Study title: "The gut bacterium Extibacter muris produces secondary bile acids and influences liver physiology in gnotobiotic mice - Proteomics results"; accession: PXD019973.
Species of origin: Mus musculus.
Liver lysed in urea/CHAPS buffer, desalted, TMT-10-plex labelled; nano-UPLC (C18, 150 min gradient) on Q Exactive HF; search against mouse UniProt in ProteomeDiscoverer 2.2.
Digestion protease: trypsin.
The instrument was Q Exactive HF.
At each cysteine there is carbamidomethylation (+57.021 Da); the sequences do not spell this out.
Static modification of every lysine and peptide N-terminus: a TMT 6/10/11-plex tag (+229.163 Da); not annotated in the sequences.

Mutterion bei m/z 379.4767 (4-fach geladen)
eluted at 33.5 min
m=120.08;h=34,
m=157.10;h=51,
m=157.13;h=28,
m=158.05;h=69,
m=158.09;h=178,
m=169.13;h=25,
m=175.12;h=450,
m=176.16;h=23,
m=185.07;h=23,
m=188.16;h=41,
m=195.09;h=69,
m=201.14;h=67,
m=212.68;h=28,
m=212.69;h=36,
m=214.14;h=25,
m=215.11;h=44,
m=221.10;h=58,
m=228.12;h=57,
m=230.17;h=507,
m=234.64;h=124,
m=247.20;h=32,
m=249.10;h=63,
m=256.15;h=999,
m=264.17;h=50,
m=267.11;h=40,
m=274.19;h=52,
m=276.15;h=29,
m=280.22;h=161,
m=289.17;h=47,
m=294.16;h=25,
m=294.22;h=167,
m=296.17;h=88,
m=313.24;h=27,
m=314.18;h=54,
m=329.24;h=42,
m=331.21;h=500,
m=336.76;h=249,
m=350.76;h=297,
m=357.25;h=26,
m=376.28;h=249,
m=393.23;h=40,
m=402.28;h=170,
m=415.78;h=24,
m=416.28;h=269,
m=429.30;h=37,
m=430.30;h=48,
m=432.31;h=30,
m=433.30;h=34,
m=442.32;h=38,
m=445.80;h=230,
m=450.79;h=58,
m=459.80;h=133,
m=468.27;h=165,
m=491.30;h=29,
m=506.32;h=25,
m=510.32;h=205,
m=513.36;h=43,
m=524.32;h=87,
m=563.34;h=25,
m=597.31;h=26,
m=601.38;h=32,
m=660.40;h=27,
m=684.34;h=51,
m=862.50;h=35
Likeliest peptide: KLMSEHGVR
Probability correct: 99%
Modifications: only the fixed ones; Chemical formula: C60[13C]8H117N17[15N]2O17S; Calculated mass: 1513.8805 Da; Error: -1.8 ppm; Backbone bonds with an ion: 8 of 8; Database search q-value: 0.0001; Source protein: Succinate--CoA ligase [GDP-forming] subunit beta, mitochondrial (Suclg2, Q9Z2I8); Protein's organism: Mus musculus; Order not shown by the fragments: none
Peak labels: 175.12 y1, 274.19 y2, 331.21 y3, 468.27 y4, 234.64 y4^2, 597.31 y5, 684.34 y6, 294.22 b1^2, 350.76 b2^2, 416.28 b3^2, 459.80 b4^2, 524.32 b5^2, 158.09 y1-NH3, 314.18 y3-NH3, 450.79 b4-H2O^2, 294.16 int. HGV, 230.17 tag ion